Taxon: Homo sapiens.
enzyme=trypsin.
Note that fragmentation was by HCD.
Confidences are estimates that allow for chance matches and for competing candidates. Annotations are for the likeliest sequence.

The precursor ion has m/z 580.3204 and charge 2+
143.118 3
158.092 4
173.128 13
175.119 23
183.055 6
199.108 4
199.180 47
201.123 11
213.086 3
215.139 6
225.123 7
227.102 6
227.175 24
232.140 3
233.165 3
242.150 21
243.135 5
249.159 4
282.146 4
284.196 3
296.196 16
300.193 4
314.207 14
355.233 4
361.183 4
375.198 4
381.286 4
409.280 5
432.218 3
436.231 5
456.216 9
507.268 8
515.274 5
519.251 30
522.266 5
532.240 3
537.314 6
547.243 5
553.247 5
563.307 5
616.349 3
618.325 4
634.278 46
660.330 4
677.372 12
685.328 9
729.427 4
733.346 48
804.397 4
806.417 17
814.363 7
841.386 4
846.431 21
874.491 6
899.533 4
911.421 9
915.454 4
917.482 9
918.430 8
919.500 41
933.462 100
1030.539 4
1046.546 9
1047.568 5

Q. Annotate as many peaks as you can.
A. y1-NH3 (158.092), internal LS-CO (173.128), y1 (175.119), a2 (199.180), internal LS (201.123), b2 (227.175), b3-H2O (296.196), internal SLV (300.193), b3 (314.207), y3 (361.183), b4-H2O (409.280), y4 (432.218), y5 (519.251), y6 (634.278), y7 (733.346), y8 (846.431), y9-H2O (915.454), y9 (933.462), y10 (1046.546)

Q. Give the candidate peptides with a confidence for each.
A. LLSLVDSAGQ(+0.98)R
Certainty: secure